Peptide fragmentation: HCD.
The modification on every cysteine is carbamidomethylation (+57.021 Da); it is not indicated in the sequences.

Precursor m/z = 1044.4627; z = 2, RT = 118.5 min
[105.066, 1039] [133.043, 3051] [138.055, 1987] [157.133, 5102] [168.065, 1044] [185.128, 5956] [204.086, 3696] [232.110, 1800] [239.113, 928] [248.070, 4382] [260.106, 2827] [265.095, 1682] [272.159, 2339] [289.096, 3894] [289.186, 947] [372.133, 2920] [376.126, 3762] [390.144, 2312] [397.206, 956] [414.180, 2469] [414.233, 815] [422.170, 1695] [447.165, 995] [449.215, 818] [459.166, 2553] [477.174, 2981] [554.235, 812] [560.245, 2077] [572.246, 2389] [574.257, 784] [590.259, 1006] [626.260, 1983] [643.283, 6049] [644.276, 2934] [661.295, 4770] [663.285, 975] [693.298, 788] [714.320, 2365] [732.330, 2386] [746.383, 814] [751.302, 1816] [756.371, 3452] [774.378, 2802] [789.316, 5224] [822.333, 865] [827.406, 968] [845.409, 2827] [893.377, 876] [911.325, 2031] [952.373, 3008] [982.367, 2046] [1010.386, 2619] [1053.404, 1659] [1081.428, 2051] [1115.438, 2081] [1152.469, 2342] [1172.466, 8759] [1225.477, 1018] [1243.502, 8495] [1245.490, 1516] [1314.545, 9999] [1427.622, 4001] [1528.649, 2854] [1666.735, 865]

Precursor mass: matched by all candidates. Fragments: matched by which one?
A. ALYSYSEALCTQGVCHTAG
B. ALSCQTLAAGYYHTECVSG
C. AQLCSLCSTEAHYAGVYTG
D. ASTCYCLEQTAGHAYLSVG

B, ALSCQTLAAGYYHTECVSG.

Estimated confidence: 0.99
Annotation: 1314.545 y12, 1172.466 y10, 1243.502 y11, 643.283 b6-H2O, 185.128 b2, 789.316 y7, 157.133 a2, 661.295 b6, 248.070 internal SC, 1427.622 y13, 289.096 internal CQ, 376.126 internal SCQ, 756.371 b7-H2O, 133.043 C(cam) immonium, 952.373 y8, 477.174 internal SCQT, 644.276 b6-NH3, 372.133 internal CQT-H2O, 1528.649 y14, 260.106 internal CV, 845.409 b8, 774.378 b7, 414.180 b4-H2O, 714.320 y13²⁺, 272.159 b3, 390.144 internal CQT, 1115.438 y9, 560.245 b5, 232.110 internal CV-CO, 422.170 y4, 1225.477 y11-H2O, 827.406 b8-H2O, 239.113 internal HT, 1666.735 b15, 414.233 internal QTLA, 746.383 a7